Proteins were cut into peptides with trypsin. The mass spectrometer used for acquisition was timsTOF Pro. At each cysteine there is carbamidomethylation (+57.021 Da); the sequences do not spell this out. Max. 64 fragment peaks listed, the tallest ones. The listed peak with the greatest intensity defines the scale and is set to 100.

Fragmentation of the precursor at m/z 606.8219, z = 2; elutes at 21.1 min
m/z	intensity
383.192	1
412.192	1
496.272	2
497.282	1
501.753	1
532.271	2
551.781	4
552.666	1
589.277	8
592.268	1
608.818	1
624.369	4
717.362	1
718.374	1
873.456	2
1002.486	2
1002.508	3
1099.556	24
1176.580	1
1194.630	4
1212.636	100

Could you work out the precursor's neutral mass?
1211.629 Da [(m/z − 1.00728) × 2].

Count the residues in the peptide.
A total of 11 residues.

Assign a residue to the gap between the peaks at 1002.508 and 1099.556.
Taking the difference yields 97.048, in agreement with proline (P), residue mass 97.053.

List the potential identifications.
LPEGVKPAMDR [very strong]

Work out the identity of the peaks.
- PEGV internal, 383.192
- b5, 496.272
- y9(2+), 501.753
- y5, 589.277
- b6, 624.369
- y6, 717.362
- y8, 873.456
- y9, 1002.508
- y10, 1099.556
- precursor, 1212.636

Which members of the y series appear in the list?
y5, y6, y8, y9 and y10.

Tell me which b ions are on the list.
b5 and b6.

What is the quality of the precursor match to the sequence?
That is an error of -3.3 ppm, since the calculated m/z is 606.8239.

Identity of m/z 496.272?
The annotation at m/z 496.272 is b5, which stands for the first 5 residues (LPEGV), charge 1+.